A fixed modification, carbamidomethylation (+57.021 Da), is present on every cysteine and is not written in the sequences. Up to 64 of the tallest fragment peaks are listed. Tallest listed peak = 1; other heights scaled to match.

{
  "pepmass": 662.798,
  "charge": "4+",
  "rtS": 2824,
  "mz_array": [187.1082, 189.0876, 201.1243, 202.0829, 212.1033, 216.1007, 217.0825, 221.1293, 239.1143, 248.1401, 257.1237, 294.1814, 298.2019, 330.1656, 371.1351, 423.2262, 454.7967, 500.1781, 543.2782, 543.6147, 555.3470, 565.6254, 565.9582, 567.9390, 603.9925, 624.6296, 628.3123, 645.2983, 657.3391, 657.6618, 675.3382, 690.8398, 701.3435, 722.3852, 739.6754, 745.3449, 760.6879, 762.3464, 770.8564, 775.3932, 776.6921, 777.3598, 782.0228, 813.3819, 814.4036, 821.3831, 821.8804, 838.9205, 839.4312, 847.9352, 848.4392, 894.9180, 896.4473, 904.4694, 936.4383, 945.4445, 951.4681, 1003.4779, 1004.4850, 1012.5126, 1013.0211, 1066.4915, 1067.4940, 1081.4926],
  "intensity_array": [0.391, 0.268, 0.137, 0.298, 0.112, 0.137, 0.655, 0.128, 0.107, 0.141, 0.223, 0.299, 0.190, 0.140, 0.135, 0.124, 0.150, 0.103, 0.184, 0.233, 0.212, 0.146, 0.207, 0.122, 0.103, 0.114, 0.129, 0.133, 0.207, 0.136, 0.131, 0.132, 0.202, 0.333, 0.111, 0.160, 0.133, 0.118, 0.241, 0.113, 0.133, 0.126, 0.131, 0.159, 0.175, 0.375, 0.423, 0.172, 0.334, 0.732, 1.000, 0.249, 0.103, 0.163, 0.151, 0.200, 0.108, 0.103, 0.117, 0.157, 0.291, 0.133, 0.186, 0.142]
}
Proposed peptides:
1) SNWEAGNTFTCSVLHEGLHNHHT [90%]
Modified residues: only the fixed ones
Molecular formula: C113H162N36O37S
Theoretical neutral mass: 2647.1622 Da
Bonds covered: 9 of 22
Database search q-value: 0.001
Precursor neutral mass: 2647.163 Da
Peak labels:
mz,ion
202.0829,b2
239.1143,y2-H2O
257.1237,y2
371.1351,b3-NH3
500.1781,b4-NH3
690.8398,y12²⁺
762.3464,y13-NH3²⁺
770.8564,y13²⁺
821.3831,y14²⁺
821.8804,y14²⁺ isotope
894.9180,y15²⁺
936.4383,y16-H2O²⁺
945.4445,y16²⁺
1066.4915,y19²⁺
1081.4926,y9

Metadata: Organism of origin: Mus musculus. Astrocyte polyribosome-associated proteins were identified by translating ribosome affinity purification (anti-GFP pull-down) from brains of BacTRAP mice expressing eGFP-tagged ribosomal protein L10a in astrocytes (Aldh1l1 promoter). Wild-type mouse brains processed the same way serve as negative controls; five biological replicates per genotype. Digestion of the proteins employed trypsin. Instrument and fragmentation method: Q Exactive HF, HCD.